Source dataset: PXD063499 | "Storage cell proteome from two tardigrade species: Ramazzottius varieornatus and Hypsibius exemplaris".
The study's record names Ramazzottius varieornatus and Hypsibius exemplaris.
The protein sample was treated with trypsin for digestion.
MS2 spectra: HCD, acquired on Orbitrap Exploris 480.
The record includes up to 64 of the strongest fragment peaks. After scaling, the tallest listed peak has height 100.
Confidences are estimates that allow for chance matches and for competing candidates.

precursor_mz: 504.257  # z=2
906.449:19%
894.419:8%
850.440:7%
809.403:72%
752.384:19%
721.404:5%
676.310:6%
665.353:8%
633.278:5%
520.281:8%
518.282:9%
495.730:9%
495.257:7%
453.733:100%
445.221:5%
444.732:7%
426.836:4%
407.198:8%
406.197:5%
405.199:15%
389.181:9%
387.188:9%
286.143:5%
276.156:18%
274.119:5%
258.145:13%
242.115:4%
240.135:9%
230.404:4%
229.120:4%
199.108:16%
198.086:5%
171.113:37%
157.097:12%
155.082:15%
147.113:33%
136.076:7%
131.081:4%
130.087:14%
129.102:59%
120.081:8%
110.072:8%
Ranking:
1. TPGSFIEEK	0.99
Modified residues: none
Molecular formula: C45H70N10O16
Calculated monoisotopic mass: 1006.4971 Da
Share of listed intensity explained: 77%
Bonds covered: 8 of 8
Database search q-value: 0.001
From protein: TPS-TPP (RvY_13060-1, A0A1D1VQN7)
Taxon: Ramazzottius varieornatus
Residues whose order the peaks leave open: none
Assignments: 120.081 immonium F; 129.102 y1-H2O; 130.087 y1-NH3; 147.113 y1; 155.082 internal-PG; 171.113 a2; 199.108 b2; 242.115 internal-PGS; 258.145 y2-H2O; 276.156 y2; 387.188 y3-H2O; 389.181 internal-PGSF; 405.199 y3; 445.221 y8-NH3(2+); 453.733 y8(2+); 518.282 y4; 665.353 y5; 752.384 y6; 809.403 y7; 906.449 y8